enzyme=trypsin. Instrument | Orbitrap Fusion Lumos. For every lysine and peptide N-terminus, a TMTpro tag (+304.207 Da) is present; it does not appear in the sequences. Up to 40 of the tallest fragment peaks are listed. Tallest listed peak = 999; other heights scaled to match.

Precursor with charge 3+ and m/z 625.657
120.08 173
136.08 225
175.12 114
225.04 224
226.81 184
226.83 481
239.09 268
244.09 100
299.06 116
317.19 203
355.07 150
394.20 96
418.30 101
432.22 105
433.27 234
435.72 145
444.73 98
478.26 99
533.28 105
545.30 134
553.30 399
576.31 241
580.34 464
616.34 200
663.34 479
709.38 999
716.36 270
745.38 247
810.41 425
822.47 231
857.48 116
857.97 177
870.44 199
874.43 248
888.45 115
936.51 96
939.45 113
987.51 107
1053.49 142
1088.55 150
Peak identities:
imm(Y)	136.08
y1	175.12
y3	317.19
y4	432.22
y5	545.30
b2	553.30
y6	616.34
b3	716.36
y7	745.38
b5-H2O	870.44
y8	874.43
b5	888.45
y9	987.51
y10	1088.55
Sequences that fit:
  TM(+15.99)YATLEEAIDAAR (prob. 0.99)
Mods: oxidation on M2 | Formula: C74[13C]7H132N18[15N]2O28S | Share of listed intensity explained: 31% | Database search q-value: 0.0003